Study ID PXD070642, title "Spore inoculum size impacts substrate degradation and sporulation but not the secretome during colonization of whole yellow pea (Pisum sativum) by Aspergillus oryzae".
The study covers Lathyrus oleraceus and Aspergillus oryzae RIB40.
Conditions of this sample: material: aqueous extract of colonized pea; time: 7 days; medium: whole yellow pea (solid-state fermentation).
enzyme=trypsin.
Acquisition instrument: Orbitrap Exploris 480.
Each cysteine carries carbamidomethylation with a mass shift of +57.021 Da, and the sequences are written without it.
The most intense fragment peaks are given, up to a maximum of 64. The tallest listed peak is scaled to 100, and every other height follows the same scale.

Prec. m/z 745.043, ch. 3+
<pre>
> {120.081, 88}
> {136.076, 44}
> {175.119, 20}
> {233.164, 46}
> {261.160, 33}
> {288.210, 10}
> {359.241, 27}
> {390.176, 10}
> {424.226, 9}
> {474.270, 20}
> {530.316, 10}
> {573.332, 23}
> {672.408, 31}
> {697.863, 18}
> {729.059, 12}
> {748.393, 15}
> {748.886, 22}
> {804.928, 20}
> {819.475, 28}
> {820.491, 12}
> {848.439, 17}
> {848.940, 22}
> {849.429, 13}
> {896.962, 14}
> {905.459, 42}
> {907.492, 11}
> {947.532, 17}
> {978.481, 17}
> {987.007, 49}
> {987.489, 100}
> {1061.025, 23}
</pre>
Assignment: LFYNSLTPAEQQFVVDAIR with a sodium ion in place of a proton (+21.982 Da) (unlocalised) (confidence 90%)
Protein's organism: Aspergillus oryzae | Neutral mass: 2232.107 Da
Explained peaks:
ion	m/z
imm(F)	120.081
imm(Y)	136.076
y1	175.119
a2	233.164
b2	261.160
y3	359.241
b3	424.226
y4	474.270
y5	573.332
y6	672.408
y12^2+	697.863
y13^2+	748.393
y14^2+	804.928
y7	819.475
y15^2+	848.439
y15^2+ M+1	848.940
y16-NH3^2+	896.962
y16^2+	905.459
y8	947.532
y17-NH3^2+	978.481
y17^2+	987.007